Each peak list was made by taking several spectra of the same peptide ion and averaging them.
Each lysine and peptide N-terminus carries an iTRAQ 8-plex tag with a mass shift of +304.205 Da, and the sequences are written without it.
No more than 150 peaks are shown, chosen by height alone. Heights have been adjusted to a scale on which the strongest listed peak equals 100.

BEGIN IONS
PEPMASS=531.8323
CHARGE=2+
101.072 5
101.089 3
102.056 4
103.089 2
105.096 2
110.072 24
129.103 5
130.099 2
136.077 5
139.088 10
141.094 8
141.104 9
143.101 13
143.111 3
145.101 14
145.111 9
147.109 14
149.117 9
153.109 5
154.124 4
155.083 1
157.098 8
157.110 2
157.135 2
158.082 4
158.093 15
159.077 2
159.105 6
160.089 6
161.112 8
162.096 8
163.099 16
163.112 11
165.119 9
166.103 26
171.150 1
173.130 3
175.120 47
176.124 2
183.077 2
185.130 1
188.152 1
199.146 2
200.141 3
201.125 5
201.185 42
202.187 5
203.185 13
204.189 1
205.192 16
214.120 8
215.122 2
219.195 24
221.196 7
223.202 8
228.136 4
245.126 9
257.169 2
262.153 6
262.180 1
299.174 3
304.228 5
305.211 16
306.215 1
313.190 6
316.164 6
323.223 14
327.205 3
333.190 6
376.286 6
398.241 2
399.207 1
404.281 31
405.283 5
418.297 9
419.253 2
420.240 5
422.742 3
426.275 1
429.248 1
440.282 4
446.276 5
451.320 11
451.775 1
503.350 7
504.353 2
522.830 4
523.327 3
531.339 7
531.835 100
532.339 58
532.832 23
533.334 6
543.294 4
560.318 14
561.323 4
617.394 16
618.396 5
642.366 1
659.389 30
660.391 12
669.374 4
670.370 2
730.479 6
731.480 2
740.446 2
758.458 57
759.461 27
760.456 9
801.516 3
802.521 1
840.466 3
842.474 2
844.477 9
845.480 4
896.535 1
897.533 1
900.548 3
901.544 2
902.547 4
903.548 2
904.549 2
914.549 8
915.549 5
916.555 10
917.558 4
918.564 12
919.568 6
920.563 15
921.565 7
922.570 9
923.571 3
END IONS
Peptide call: VVNLASR
Posterior probability: 99%
Could also be: -
Calculated mass: 1061.6500 Da
Share of listed intensity explained: 40%
Taxon: Escherichia coli
Order not shown by the fragments: none
Ion assignments:
precursor^2+	531.835
precursor^2+ 13C	532.339
y1	175.120
b1	404.281
y6	659.389
precursor^2+ 13C2	532.832
b3	617.394
tag ion	305.211
y1-NH3	158.093
y5	560.318
y6 13C	660.391
y2-NH3	245.126
b2	503.350
y3	333.190
a1	376.286
y2	262.153
b4	730.479
y3-NH3	316.164
precursor^2+ 13C3	533.334
b1 13C	405.283
b3 13C	618.396
y4	446.276
y5-NH3	543.294
y5 13C	561.323
precursor-H2O^2+	522.830
internal VNL	327.205
b5	801.516
precursor-H2O^2+ 13C	523.327
internal NLA	299.174
y1 13C	176.124
b4 13C	731.480
y1-H2O	157.110
internal VNLA	398.241
b2 13C	504.353
y4-NH3	429.248
y6-NH3	642.366
tag ion 13C	306.215
b5 13C	802.521

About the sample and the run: The biological source of the sample is Escherichia coli. Fragmentation = HCD.